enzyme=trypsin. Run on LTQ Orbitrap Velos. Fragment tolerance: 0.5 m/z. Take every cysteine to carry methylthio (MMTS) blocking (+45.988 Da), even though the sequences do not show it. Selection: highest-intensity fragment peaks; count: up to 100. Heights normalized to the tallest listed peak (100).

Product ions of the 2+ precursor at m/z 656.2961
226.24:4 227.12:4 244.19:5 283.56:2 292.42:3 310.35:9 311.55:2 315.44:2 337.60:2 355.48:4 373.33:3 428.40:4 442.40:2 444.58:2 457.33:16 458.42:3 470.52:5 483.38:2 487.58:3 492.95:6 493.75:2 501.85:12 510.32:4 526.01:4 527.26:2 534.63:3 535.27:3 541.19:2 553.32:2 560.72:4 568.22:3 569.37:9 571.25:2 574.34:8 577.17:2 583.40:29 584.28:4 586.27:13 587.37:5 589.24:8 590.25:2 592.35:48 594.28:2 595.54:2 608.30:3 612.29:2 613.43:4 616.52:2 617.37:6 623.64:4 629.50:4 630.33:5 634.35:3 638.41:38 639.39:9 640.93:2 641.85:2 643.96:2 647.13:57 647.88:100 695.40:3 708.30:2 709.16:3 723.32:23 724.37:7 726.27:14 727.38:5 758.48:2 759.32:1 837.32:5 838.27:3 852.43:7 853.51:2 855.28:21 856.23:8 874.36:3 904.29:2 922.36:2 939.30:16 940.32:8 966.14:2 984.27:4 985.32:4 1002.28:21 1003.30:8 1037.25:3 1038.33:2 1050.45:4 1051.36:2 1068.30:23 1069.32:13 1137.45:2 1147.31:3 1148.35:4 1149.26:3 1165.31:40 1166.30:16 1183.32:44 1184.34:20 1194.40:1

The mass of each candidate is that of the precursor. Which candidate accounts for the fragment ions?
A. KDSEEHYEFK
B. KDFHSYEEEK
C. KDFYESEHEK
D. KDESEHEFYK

The answer is KDESEHEFYK, option D. The matched b and y ions number 12 for A, 7 for B, 10 for C and 21 for D.

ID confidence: confident
Interpreted peaks:
227.12 → b2-NH3
244.19 → b2
310.35 → y2
457.33 → y3
458.42 → y3 13C
501.85 → b8++
568.22 → y4-H2O
571.25 → b5-H2O
583.40 → b9++ or y9-H2O++
586.27 → y4
587.37 → y4 13C
589.24 → b5
590.25 → b5 13C
592.35 → y9++
647.13 → precursor-H2O++
709.16 → b6-NH3
723.32 → y5
724.37 → y5 13C
726.27 → b6
727.38 → b6 13C
837.32 → b7-H2O
852.43 → y6
853.51 → y6 13C
855.28 → b7
856.23 → b7 13C
922.36 → y7-NH3
939.30 → y7
940.32 → y7 13C
984.27 → b8-H2O
985.32 → b8-NH3
1002.28 → b8
1003.30 → b8 13C
1050.45 → y8-H2O
1068.30 → y8
1069.32 → y8 13C
1147.31 → b9-H2O
1148.35 → b9-NH3
1149.26 → b9-NH3 13C
1165.31 → b9
1166.30 → b9 13C
1183.32 → y9
1184.34 → y9 13C